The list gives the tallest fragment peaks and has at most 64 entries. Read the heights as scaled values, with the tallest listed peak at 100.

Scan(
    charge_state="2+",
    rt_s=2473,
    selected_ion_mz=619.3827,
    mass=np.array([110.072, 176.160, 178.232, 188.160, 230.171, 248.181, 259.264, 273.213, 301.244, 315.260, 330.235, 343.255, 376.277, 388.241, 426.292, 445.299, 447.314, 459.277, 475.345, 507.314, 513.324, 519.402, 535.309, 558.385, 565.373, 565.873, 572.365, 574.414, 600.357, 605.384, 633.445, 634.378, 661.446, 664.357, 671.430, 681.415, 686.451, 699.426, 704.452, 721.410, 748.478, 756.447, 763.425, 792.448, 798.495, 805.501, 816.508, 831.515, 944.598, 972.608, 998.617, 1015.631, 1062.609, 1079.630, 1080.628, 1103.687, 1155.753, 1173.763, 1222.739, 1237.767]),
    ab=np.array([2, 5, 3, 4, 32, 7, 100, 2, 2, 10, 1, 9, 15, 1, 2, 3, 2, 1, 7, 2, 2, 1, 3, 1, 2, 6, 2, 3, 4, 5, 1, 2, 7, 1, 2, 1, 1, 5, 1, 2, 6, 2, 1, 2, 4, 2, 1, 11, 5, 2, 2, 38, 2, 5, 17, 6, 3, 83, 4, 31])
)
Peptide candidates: {"[+229.1629]-LM[+15.9949]SSVVK[+229.1629]": 0.90}
Mass error: -0.7 ppm; Explained intensity: 31%; Backbone bonds with an ion: 6 of 6; From protein: Penicillin-binding protein 4 (pbpD, P40750); Location: 547-553; Species: Bacillus subtilis; Neutral mass: 1236.751 Da; Order not fixed by the main ion series: none
Assignments: intact tag at 230.171 | a1 at 315.260 | b1 at 343.255 | y1 at 376.277 | b2-64 at 426.292 | y2 at 475.345 | b3-64 at 513.324 | y3 at 574.414 | b4-64 at 600.357 | y4 at 661.446 | b4 at 664.357 | b5-64 at 699.426 | y5 at 748.478 | b5 at 763.425 | b6-64 at 798.495 | y6-64 at 831.515 | precursor at 1237.767

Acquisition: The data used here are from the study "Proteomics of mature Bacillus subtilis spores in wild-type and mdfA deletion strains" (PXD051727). The sample is from Bacillus subtilis PY79. Digestion was done with trypsin. Measured on Orbitrap Fusion.